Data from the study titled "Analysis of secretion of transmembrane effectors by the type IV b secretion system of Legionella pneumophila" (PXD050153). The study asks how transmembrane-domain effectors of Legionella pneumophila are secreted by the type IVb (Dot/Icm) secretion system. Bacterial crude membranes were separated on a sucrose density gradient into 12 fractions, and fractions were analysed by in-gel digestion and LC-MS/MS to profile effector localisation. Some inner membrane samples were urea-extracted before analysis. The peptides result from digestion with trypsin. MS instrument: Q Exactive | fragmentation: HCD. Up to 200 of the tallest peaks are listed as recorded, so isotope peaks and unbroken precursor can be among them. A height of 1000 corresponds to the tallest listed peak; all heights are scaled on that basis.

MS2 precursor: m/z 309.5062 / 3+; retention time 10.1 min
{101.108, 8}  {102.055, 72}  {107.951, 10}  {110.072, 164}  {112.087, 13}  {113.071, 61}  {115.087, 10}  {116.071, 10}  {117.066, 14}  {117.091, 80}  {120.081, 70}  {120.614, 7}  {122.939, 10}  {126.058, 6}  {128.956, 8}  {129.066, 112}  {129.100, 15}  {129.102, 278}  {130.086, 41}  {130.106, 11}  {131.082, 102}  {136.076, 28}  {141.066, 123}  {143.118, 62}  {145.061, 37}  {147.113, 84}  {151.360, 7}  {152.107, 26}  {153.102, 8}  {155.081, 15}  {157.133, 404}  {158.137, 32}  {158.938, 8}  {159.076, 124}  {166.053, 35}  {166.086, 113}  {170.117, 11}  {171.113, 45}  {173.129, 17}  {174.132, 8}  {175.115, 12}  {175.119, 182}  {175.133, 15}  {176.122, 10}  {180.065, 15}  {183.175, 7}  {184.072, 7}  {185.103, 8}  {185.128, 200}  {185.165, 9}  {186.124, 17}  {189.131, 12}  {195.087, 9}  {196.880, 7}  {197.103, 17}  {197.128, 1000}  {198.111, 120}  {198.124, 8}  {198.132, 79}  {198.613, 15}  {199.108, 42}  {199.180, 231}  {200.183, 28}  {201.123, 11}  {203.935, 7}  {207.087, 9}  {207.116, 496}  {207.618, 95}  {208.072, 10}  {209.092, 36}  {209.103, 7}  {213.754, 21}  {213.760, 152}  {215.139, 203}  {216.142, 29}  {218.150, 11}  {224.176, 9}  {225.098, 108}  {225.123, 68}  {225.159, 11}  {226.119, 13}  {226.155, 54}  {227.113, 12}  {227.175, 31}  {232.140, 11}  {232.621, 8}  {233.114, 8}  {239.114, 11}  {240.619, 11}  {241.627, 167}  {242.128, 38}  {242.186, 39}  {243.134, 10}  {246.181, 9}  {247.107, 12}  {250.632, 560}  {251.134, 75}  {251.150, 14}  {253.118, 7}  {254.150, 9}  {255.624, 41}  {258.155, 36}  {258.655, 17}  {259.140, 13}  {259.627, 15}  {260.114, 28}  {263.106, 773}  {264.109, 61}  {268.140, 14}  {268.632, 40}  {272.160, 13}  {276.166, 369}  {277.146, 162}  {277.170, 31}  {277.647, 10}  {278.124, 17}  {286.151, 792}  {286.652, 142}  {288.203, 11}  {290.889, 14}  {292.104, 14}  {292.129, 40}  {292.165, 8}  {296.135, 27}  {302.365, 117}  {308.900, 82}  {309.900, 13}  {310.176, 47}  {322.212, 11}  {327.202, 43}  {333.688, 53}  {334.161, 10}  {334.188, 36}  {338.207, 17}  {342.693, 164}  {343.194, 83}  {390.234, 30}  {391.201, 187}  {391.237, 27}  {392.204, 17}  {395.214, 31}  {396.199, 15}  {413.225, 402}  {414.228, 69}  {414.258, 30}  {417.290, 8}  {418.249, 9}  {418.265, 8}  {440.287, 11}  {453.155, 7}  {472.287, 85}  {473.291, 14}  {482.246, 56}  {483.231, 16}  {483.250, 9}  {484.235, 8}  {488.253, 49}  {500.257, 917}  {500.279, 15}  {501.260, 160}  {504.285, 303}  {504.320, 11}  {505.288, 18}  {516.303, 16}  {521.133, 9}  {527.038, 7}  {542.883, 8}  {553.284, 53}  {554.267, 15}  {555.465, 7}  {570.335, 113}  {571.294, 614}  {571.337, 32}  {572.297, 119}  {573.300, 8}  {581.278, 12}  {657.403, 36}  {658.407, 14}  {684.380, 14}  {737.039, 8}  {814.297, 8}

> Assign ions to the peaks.
y1 +R: 175.119
y2 +T: 276.166
y3 +H: 413.225
y3^2: 207.116
y4 +S: 500.257
y4^2: 250.632
y5 +A: 571.294
y5^2: 286.151
y6 +L: 684.380
y6^2: 342.693
y2-H2O: 258.155
y2-NH3: 259.140
y3-H2O: 395.214
y3-NH3: 396.199
y3-H2O^2: 198.111
y4-H2O: 482.246
y4-NH3: 483.231
y4-H2O^2: 241.627
y5-H2O: 553.284
y5-NH3: 554.267
y5-H2O^2: 277.146
y6-H2O^2: 333.688
y7-H2O^2: 390.234
b2-H2O: 225.123
b3-H2O: 338.207
a1: 102.055
a2: 215.139
int AS-CO: 131.082
int AS-H2O: 141.066
int LA-CO: 157.133
int AS: 159.076
int LA: 185.128
int SH-CO: 197.103
int LL-CO: 199.180
int SH-H2O: 207.087
int SH: 225.098
int LL: 227.175
int HT: 239.114
int LAS-H2O: 254.150
int LAS: 272.160
int ASH-H2O: 278.124
int ASH: 296.135
imm. H: 110.072
imm. R-NH3: 112.087
int LA-CO iso1: 158.137
y1 iso1: 176.122
y3-H2O^2 iso1: 198.613
int LL-CO iso1: 200.183
y3^2 iso1: 207.618
a2 iso1: 216.142
y4-H2O^2 iso1: 242.128
y4^2 iso1: 251.134
y2 iso1: 277.170
y5-H2O^2 iso1: 277.647
y5^2 iso1: 286.652
y6-H2O^2 iso1: 334.188
y6^2 iso1: 343.194
y3 iso1: 414.228
y4-H2O iso1: 483.250
y4-NH3 iso1: 484.235
y4 iso1: 501.260
y5 iso1: 572.297
y5 iso2: 573.300

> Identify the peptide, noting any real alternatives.
ELLASHTR (99%)